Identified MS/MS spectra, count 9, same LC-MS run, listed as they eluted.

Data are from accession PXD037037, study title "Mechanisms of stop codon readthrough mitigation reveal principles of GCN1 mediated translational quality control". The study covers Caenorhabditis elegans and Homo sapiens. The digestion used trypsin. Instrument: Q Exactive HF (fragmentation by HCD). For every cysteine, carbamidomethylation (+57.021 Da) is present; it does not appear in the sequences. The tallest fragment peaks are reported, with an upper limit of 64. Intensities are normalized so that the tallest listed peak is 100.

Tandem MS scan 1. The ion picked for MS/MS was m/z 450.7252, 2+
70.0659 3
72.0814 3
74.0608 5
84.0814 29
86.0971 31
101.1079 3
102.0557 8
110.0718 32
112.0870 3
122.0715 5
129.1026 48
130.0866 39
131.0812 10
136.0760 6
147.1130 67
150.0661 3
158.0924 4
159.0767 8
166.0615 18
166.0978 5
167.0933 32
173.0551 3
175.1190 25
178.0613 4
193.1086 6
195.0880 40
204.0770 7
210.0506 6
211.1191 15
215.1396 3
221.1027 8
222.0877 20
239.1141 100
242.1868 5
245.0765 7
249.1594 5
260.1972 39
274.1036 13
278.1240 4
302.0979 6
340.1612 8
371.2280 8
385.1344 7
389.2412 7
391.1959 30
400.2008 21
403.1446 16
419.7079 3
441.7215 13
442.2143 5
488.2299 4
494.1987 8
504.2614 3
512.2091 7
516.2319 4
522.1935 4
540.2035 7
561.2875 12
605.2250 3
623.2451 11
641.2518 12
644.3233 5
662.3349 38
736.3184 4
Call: THTGDELK (99%)
Mods: none
Ions assigned: 74.0608 a1, 84.0814 imm(K-NH3), 86.0971 imm(L/I), 101.1079 imm(K), 102.0557 imm(E), 110.0718 imm(H), 129.1026 y1-H2O, 130.0866 y1-NH3, 131.0812 int(TG-CO), 147.1130 y1, 159.0767 int(TG), 173.0551 int(GD), 211.1191 a2, 221.1027 b2-H2O, 239.1141 b2, 242.1868 y2-H2O, 245.0765 int(DE), 260.1972 y2, 274.1036 int(TGD), 302.0979 int(GDE), 340.1612 b3, 371.2280 y3-H2O, 389.2412 y3, 391.1959 y7-H2O²⁺, 400.2008 y7²⁺, 403.1446 int(TGDE), 441.7215 precursor-H2O²⁺, 442.2143 precursor-NH3²⁺, 494.1987 b5-H2O, 504.2614 y4, 512.2091 b5, 561.2875 y5, 623.2451 b6-H2O, 641.2518 b6, 644.3233 y6-H2O, 662.3349 y6, 736.3184 b7-H2O

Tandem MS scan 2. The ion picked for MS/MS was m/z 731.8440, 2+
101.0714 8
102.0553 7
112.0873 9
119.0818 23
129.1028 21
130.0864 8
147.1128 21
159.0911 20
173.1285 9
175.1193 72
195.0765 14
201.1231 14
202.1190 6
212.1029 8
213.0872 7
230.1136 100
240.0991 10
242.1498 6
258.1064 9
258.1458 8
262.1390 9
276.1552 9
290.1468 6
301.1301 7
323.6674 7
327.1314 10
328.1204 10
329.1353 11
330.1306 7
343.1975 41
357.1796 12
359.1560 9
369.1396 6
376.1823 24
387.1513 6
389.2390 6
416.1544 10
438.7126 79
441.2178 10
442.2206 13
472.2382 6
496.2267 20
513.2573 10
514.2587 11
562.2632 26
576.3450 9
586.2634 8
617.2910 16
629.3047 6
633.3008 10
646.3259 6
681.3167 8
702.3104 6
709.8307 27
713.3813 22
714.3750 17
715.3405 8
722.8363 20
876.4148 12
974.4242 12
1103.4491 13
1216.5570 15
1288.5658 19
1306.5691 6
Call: TQLEDTEAERDR (99%)
Mods: none
Ions assigned: 101.0714 imm(Q), 102.0553 imm(E), 112.0873 imm(R-NH3), 175.1193 y1, 202.1190 a2, 212.1029 b2-H2O, 213.0872 b2-NH3, 230.1136 b2, 242.1498 int(QL), 290.1468 y2, 330.1306 int(EAE), 343.1975 b3, 438.7126 y7²⁺, 472.2382 b4, 496.2267 y8²⁺, 617.2910 y10²⁺, 629.3047 y5-NH3, 646.3259 y5, 681.3167 y11²⁺, 722.8363 precursor-H2O²⁺, 876.4148 y7, 974.4242 y8-NH3, 1103.4491 y9-NH3, 1216.5570 y10-NH3, 1288.5658 b11

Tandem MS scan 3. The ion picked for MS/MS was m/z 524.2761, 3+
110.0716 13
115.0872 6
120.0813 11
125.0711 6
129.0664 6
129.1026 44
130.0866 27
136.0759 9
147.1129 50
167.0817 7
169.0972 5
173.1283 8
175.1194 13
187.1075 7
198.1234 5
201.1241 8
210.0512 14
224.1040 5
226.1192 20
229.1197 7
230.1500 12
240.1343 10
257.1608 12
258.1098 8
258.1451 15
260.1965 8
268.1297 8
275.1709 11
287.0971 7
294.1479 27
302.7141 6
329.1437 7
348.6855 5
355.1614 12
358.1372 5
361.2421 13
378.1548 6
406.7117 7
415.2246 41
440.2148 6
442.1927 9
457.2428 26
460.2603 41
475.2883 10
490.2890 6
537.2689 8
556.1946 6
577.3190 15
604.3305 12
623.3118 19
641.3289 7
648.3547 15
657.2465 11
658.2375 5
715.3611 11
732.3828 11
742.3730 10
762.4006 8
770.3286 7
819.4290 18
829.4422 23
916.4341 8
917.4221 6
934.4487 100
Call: KQEAPSTPQESIQK (99%)
Mods: none
Ions assigned: 129.1026 y1-H2O, 130.0866 y1-NH3, 147.1129 y1, 240.1343 b2-NH3, 257.1608 b2, 258.1451 y2-NH3, 275.1709 y2, 329.1437 int(QEA), 355.1614 int(PQE), 406.7117 y7-NH3²⁺, 415.2246 y7²⁺, 440.2148 b4-NH3, 442.1927 int(PQES), 457.2428 b4, 475.2883 y4, 537.2689 b5-NH3, 604.3305 y5, 623.3118 b6-H2O, 641.3289 b6, 715.3611 y6-NH3, 732.3828 y6, 742.3730 b7, 829.4422 y7

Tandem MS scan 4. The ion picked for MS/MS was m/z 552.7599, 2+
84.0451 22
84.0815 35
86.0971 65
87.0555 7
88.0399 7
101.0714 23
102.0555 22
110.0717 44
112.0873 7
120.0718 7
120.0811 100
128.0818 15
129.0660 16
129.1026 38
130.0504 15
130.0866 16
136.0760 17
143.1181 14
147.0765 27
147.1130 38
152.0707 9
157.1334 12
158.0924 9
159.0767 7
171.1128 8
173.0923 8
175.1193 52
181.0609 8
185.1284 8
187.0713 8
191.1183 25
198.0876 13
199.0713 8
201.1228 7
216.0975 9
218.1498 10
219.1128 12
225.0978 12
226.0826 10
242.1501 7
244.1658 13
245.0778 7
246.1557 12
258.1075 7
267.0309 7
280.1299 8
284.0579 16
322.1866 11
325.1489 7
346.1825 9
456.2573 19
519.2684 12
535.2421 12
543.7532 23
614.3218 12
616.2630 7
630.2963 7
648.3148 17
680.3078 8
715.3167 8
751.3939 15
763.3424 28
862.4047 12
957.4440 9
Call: QNVDECIAR (99%)
Mods: only the fixed ones
Ions assigned: 84.0451 imm(E-H2O), 86.0971 imm(L/I), 87.0555 imm(N), 88.0399 imm(D), 101.0714 a1, 102.0555 imm(E), 112.0873 imm(R-NH3), 158.0924 y1-NH3, 175.1193 y1, 225.0978 b2-H2O, 226.0826 b2-NH3, 246.1557 y2, 325.1489 b3-NH3, 519.2684 y4, 543.7532 precursor-H2O²⁺, 630.2963 y5-H2O, 648.3148 y5, 763.3424 y6, 862.4047 y7

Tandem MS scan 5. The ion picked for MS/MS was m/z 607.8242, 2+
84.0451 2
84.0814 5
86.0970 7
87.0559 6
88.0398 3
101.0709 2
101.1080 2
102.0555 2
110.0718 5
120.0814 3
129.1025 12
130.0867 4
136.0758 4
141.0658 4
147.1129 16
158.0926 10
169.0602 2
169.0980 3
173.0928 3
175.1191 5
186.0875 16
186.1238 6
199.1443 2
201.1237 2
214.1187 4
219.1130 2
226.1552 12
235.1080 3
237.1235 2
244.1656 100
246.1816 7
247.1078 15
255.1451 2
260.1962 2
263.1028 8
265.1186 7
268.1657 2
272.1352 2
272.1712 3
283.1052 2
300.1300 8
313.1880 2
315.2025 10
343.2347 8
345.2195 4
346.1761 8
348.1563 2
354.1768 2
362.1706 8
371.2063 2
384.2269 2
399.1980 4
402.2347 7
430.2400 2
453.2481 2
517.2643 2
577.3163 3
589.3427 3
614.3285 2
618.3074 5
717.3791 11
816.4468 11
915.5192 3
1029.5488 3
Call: NANVVVTDSPAK (98%)
Mods: none
Ions assigned: 84.0814 imm(K-NH3), 87.0559 a1, 88.0398 imm(D), 101.1080 imm(K), 129.1025 y1-H2O, 130.0867 y1-NH3, 147.1129 y1, 158.0926 a2, 169.0602 b2-NH3, 186.0875 b2, 201.1237 y2-NH3, 272.1352 a3, 283.1052 b3-NH3, 300.1300 b3, 313.1880 int(NVV), 315.2025 y3, 371.2063 a4, 384.2269 y4-H2O, 399.1980 b4, 402.2347 y4, 517.2643 y5, 618.3074 y6, 717.3791 y7, 816.4468 y8, 915.5192 y9, 1029.5488 y10

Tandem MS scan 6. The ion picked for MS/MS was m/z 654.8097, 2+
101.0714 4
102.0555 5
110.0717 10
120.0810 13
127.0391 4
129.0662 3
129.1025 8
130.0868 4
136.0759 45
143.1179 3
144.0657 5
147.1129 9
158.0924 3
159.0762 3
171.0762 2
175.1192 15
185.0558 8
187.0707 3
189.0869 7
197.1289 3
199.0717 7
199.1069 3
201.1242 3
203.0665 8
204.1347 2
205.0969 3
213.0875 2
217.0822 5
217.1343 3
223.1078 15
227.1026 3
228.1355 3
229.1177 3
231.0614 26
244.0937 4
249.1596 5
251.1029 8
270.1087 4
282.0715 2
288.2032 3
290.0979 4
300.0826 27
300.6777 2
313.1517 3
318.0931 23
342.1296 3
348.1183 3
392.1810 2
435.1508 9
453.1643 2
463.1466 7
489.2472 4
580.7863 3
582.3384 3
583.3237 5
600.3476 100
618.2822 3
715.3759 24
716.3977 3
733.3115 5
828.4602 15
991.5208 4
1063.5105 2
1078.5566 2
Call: DDSYLDPTNIR (99%)
Mods: none
Ions assigned: 136.0759 imm(Y), 158.0924 y1-NH3, 175.1192 y1, 199.1069 int(PT), 201.1242 int(LD-CO), 203.0665 a2, 213.0875 int(DP), 223.1078 int(SY-CO), 228.1355 int(NI), 229.1177 int(LD), 231.0614 b2, 251.1029 int(SY), 288.2032 y2, 290.0979 a3, 300.0826 b3-H2O, 300.6777 y5²⁺, 313.1517 int(PTN), 318.0931 b3, 392.1810 int(YLD), 463.1466 b4-H2O, 582.3384 y5-H2O, 583.3237 y5-NH3, 600.3476 y5, 715.3759 y6, 828.4602 y7, 991.5208 y8, 1078.5566 y9

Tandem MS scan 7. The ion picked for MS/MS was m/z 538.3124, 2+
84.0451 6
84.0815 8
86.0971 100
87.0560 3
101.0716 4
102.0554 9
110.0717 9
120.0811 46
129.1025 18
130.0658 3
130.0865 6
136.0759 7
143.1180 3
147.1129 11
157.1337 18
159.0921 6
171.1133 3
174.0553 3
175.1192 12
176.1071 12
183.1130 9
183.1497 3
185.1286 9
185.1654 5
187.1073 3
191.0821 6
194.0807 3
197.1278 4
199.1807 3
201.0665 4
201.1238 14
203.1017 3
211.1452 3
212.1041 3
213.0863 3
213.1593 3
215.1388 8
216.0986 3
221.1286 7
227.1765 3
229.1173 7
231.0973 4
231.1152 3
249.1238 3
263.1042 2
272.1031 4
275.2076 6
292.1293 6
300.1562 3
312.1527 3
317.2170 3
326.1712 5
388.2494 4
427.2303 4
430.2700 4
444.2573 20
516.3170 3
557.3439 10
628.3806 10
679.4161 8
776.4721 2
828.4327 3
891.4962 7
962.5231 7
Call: IADFLQAGLK (99%)
Mods: none
Ions assigned: 84.0451 imm(Q-NH3), 84.0815 imm(K-NH3), 86.0971 imm(L/I), 101.0716 imm(Q), 120.0811 imm(F), 129.1025 y1-H2O, 130.0865 y1-NH3, 143.1180 int(GL-CO), 147.1129 y1, 157.1337 a2, 171.1133 int(GL), 185.1286 b2, 263.1042 int(DF), 300.1562 b3, 317.2170 y3, 388.2494 y4, 516.3170 y5, 776.4721 y7, 891.4962 y8, 962.5231 y9

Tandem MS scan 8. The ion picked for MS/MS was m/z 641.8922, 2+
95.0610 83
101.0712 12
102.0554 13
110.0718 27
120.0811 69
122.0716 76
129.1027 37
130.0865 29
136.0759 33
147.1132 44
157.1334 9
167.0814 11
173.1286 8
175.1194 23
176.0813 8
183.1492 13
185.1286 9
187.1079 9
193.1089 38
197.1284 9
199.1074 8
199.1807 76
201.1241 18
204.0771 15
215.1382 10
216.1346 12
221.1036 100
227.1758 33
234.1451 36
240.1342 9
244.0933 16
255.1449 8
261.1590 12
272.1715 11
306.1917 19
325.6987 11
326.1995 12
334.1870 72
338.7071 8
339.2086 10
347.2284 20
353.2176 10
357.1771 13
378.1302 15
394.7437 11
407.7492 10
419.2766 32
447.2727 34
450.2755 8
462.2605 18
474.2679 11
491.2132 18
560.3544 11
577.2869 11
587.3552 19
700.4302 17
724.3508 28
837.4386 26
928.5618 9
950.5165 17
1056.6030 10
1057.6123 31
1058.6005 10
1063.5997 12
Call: LIENLLLTTPR (90%)
Mods: none
Ions assigned: 102.0554 imm(E), 175.1194 y1, 199.1807 a2, 227.1758 b2, 255.1449 y2-NH3, 272.1715 y2, 474.2679 y4, 587.3552 y5, 700.4302 y6, 1056.6030 y9

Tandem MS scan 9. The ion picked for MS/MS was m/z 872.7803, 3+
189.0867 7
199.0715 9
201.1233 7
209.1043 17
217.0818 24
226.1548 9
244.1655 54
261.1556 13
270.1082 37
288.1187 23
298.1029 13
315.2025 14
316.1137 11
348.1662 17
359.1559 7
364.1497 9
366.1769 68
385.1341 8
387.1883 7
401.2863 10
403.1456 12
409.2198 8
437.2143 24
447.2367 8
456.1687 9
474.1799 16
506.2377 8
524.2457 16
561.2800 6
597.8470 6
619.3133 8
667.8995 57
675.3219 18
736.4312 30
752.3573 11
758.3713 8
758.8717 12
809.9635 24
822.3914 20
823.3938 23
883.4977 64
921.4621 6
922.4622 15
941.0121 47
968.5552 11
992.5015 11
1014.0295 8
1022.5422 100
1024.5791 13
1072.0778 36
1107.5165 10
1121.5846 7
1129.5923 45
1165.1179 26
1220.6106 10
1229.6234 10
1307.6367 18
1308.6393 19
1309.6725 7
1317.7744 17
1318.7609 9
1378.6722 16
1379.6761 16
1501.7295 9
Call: ASEADVYDFFHPIRPNQVELLR (99%)
Mods: none
Ions assigned: 189.0867 int(SE-CO), 199.0715 int(SE-H2O), 217.0818 int(SE), 270.1082 b3-H2O, 288.1187 b3, 298.1029 int(EAD-H2O), 315.2025 y5²⁺, 316.1137 int(EAD), 359.1559 b4, 401.2863 y3, 403.1456 int(SEAD), 456.1687 b5-H2O, 474.1799 b5, 667.8995 y11²⁺, 736.4312 y12²⁺, 809.9635 y13²⁺, 883.4977 y14²⁺, 941.0121 y15²⁺, 968.5552 y8, 1014.0295 y16-NH3²⁺, 1022.5422 y16²⁺, 1072.0778 y17²⁺, 1129.5923 y18²⁺, 1165.1179 y19²⁺, 1229.6234 y20²⁺, 1317.7744 y11-NH3
Likely interfering peptide: DLHASLDAVFGGNWNK, charge 2, m/z 872.43; its peaks: 261.1556 y2, 366.1769 b3, 437.2143 b4, 447.2367 y3, 524.2457 b5, 561.2800 y4, 675.3219 y6, 752.3573 b7, 822.3914 y7, 823.3938 b8, 921.4621 y8, 922.4622 b9, 992.5015 y9, 1107.5165 y10, 1220.6106 y11, 1307.6367 y12, 1378.6722 y13